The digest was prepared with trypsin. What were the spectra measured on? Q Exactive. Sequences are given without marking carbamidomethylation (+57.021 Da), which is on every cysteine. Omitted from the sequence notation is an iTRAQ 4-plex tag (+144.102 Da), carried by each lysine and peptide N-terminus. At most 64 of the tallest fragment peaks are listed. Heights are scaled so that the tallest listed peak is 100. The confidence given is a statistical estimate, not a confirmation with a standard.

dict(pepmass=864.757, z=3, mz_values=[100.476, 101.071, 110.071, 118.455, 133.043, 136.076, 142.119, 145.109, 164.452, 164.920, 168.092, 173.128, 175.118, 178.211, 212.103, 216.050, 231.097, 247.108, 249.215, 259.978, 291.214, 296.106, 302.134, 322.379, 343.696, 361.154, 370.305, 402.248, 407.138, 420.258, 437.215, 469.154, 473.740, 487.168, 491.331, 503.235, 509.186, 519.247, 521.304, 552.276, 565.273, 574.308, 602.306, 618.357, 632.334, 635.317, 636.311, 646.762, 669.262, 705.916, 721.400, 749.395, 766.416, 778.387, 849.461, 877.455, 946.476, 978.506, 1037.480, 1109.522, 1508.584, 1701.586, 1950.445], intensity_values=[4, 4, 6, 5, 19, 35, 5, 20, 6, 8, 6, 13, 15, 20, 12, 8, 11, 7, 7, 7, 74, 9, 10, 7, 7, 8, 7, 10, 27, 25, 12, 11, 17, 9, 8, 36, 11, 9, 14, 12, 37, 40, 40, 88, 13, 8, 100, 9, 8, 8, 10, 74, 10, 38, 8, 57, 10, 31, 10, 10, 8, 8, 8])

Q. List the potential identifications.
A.
* YEQAIQCYTEAISLCPTEK, probability 99%

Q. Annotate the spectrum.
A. 101.071: immonium Q | 133.043: immonium C(cam) | 136.076: immonium Y | 145.109: cleaved tag | 231.097: int(TE) | 291.214: y1 | 302.134: int(TEA) | 361.154: int(SLC) | 402.248: y2-H2O | 420.258: y2 | 437.215: b2 | 521.304: y3 | 565.273: b3 | 618.357: y4 | 636.311: b4 | 721.400: a5 | 749.395: b5 | 778.387: y5 | 849.461: a6 | 877.455: b6 | 978.506: y7 | 1037.480: b7

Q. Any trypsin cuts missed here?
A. The peptide contains none.

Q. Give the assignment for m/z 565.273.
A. Ion b3 is the peak at m/z 565.273: the first 3 residues (YEQ), charge 1+.

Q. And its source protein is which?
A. Mitochondrial import receptor subunit TOM70 (Tomm70, Q9CZW5), residues 133 to 151 (other genes whose proteins hold it: 1).